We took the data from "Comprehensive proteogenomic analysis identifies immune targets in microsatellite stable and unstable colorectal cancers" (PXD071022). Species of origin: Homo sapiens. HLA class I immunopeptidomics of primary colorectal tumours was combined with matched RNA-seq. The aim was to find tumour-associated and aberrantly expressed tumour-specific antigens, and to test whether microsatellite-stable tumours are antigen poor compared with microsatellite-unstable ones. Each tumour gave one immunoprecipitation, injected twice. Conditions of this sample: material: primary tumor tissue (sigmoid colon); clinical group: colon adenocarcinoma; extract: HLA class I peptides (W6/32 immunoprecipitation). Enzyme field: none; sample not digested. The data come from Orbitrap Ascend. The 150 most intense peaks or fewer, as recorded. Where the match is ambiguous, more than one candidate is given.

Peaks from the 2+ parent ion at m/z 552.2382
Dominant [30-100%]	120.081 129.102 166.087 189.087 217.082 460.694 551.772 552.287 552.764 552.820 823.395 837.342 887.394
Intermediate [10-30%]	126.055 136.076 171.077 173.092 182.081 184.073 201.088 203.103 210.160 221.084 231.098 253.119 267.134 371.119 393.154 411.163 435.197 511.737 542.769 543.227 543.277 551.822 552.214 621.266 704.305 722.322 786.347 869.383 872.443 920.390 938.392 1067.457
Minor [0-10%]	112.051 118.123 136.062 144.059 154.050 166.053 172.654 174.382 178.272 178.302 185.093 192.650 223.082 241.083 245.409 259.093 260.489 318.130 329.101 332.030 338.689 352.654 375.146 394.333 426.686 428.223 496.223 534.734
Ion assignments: 166.087 [y1+ +F] | 267.134 [y2+ +T] | 786.347 [y6+] | 887.394 [y7+ +T] | 217.082 [b2+ +SE] | 318.130 [b3+ +T] | 837.342 [b7+] | 938.392 [b8+ +T] | 823.395 [y7-CH4SO+] | 869.383 [y7-H2O+] | 435.197 [y7-H2O++] | 460.694 [b8-H2O++] | 189.087 [a2+] | 543.227 [precursor-H2O++] | 203.103 [internal-ET-CO] | 231.098 [internal-ET] | 120.081 [immonium F]
Peptide: SETSRM(ox)ETF - confident
Share of listed intensity explained: 40% | Bonds covered: 4 of 8 | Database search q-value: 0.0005 | Protein: HAUS augmin-like complex subunit 6 (HAUS6, Q7Z4H7)